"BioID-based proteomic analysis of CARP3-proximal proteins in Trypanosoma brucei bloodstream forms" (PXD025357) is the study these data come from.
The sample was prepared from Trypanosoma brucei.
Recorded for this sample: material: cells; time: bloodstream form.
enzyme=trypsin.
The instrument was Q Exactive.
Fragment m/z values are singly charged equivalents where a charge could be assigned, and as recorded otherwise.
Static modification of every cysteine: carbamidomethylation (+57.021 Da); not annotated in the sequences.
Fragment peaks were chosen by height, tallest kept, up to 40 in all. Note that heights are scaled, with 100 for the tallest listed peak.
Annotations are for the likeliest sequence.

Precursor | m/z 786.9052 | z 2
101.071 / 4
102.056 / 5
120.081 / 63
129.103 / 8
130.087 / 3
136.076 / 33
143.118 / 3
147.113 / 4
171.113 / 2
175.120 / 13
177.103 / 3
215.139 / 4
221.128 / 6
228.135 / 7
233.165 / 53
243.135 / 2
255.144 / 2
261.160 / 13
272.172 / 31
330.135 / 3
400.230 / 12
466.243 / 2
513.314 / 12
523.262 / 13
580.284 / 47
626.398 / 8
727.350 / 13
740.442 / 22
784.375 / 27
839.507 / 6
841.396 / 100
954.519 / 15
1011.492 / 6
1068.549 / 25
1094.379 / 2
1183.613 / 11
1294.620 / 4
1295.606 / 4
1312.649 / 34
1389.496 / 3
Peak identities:
mz,ion
175.120,y1 +R
272.172,y2 +P
400.230,y3 +Q
513.314,y4 +L
626.398,y5 +L
740.442,y6 +N
839.507,y7 +V
1183.613,y10 +DNS[+27.9949]
1312.649,y11 +E
261.160,b2 +FI
255.144,y2-NH3
233.165,a2
215.139,internal IE-CO
228.135,internal NL
243.135,internal IE
101.071,Q immonium
102.056,E immonium
120.081,F immonium
Possible peptides:
* FIEDNS[+27.9949]VNLLQPR (strong)
Mods: formylation on S6
Formula: C69H109N19O23
Theoretical neutral mass: 1571.7944 Da
Cleavages seen: 9 of 12
From protein: 3-methylcrotonyl-CoA carboxylase, putative (Tb08.10K10.840, Q57YQ4)
Protein positions: 461-473
Neutral mass: 1571.796 Da